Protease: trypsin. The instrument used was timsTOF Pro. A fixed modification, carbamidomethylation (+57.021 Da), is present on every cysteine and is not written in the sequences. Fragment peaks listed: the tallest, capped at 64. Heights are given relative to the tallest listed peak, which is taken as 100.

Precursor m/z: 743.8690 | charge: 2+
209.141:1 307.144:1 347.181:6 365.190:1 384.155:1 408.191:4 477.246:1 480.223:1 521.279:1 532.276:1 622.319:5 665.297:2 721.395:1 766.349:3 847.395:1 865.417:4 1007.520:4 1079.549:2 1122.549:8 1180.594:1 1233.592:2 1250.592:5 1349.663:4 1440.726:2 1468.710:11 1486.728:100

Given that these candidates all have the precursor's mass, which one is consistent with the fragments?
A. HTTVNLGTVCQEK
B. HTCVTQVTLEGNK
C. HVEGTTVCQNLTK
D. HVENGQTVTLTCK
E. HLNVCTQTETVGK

Option D, HVENGQTVTLTCK. A count of matched b and y ions gives 1 for A, 1 for B, 2 for C, 14 for D and 3 for E.

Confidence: 99%
Fragment annotation:
m/z 209.141: a2
m/z 307.144: y2
m/z 408.191: y3
m/z 480.223: b4
m/z 521.279: y4
m/z 622.319: y5
m/z 665.297: b6
m/z 721.395: y6
m/z 766.349: b7
m/z 847.395: b8-H2O
m/z 865.417: b8
m/z 1007.520: y9
m/z 1079.549: b10
m/z 1180.594: b11
m/z 1233.592: y11-NH3
m/z 1250.592: y11
m/z 1349.663: y12
m/z 1486.728: parent